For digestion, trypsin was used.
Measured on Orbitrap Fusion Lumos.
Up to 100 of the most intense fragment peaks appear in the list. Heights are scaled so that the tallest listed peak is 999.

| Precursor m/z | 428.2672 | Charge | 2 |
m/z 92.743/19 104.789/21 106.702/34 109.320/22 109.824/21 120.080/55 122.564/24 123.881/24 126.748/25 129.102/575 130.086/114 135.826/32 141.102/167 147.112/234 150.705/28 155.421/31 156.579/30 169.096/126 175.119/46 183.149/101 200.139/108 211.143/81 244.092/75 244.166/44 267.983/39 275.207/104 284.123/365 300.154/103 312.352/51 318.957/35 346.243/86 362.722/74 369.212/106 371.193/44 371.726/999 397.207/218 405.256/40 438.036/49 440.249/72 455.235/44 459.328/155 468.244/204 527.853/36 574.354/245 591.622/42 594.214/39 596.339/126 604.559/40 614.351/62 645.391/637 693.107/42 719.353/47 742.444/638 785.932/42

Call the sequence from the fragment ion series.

Converting the precursor at m/z 428.2672 (2+) to neutral mass gives 854.520 Da.

Starting from water plus a proton (19.018), the y series reads from the C-terminus:
y1 147.112: +128.094 = K
y2 275.207: +128.095 = K
y3 346.243: +71.036 = A
y4 459.328: +113.085 = L/I
y5 574.354: +115.026 = D
y6 645.391: +71.037 = A
y7 742.444: +97.053 = P
Remainder from the last y ion to MH+: 113.08 = L/I

b ions in order from the N-terminus, measured from a proton (1.007):
b2 211.143: +210.136 = a gap that may be L/I + P (this step gives no order)
b? 397.207: +186.064 = a gap that may be W, or A + D, or E + G (this step gives no order)

Matched to IPADLAKK, 854.523 Da calc. The steps do not tell L from I, so the letters chosen there are not shown by the ladders.

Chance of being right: 99%
Labelled peaks: y7^2 = 371.726 | y7 = 742.444 | y6 = 645.391 | y1-H2O = 129.102 | int(PAD) = 284.123 | y5 = 574.354 | y1 = 147.112 | b4 = 397.207 | int(PADLA) = 468.244 | int(PA-CO) = 141.102 | y4 = 459.328 | int(PADLAK) = 596.339 | int(PA) = 169.096 | y1-NH3 = 130.086 | int(AK) = 200.139 | a4 = 369.212 | y2 = 275.207 | int(ADL) = 300.154 | a2 = 183.149 | y3 = 346.243 | b2 = 211.143 | y7-H2O^2 = 362.722 | int(ADLA) = 371.193